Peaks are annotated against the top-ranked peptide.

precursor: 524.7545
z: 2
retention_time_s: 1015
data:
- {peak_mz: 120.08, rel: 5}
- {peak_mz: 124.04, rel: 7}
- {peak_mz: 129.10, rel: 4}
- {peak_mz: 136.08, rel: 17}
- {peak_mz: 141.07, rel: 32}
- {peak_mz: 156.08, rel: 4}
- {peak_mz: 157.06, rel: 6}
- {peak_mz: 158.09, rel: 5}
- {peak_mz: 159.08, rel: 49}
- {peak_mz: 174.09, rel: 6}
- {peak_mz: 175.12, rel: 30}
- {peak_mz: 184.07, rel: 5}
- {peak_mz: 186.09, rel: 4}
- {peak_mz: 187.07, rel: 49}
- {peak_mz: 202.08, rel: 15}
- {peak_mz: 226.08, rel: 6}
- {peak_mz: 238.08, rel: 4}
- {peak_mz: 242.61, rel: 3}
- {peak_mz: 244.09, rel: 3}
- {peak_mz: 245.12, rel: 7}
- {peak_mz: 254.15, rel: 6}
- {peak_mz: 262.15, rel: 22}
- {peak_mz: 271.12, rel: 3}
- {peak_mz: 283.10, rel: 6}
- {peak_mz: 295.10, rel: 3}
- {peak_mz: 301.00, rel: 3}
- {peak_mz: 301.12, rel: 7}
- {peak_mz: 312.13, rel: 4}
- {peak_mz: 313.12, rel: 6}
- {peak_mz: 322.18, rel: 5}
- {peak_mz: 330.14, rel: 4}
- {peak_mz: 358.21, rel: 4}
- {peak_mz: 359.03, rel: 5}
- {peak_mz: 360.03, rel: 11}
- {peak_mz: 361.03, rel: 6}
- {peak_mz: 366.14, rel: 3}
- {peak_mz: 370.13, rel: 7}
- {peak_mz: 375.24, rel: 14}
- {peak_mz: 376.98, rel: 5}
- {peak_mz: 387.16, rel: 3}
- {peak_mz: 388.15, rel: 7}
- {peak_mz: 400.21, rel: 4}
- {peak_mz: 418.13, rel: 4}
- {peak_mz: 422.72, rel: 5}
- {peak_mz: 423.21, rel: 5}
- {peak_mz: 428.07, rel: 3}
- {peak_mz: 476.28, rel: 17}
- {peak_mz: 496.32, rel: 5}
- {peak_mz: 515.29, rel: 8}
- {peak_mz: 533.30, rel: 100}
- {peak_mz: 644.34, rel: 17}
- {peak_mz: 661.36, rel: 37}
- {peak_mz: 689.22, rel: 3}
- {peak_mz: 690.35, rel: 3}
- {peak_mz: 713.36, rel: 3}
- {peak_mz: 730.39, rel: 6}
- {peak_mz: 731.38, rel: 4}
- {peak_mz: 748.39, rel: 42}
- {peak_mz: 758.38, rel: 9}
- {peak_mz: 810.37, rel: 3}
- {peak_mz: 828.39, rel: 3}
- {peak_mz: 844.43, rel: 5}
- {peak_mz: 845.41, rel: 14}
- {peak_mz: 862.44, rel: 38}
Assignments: 175.12 [y1]; 262.15 [y2]; 375.24 [y3]; 476.28 [y4]; 533.30 [y5]; 661.36 [y6]; 748.39 [y7]; 862.44 [y8]; 187.07 [b2]; 301.12 [b3]; 388.15 [b4]; 158.09 [y1-NH3]; 245.12 [y2-NH3]; 358.21 [y3-NH3]; 515.29 [y5-H2O]; 644.34 [y6-NH3]; 322.18 [y6-H2O++]; 730.39 [y7-H2O]; 731.38 [y7-NH3]; 844.43 [y8-H2O]; 845.41 [y8-NH3]; 422.72 [y8-H2O++]; 423.21 [y8-NH3++]; 283.10 [b3-H2O]; 370.13 [b4-H2O]; 159.08 [a2]; 174.09 [int. NS-CO]; 184.07 [int. NS-H2O]; 186.09 [int. QG]; 202.08 [int. NS]; 226.08 [int. EN-H2O]; 244.09 [int. EN]; 312.13 [int. NSQ-H2O]; 330.14 [int. NSQ]; 387.16 [int. NSQG]
Peptide call: GENSQGTLSR (prob. 99%)
Modifications: none; Calculated mass: 1047.4945 Da; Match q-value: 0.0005; Protein: Penicillin-binding protein 1A (mrcA, A0A918PUD7); Position in protein: 152-161; Species: Echinicola pacifica; Neutral mass: 1047.494 Da; Stretches of unproven order: G1-E2

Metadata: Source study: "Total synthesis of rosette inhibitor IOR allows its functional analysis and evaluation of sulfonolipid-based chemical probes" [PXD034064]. The peptides come from proteins digested with trypsin.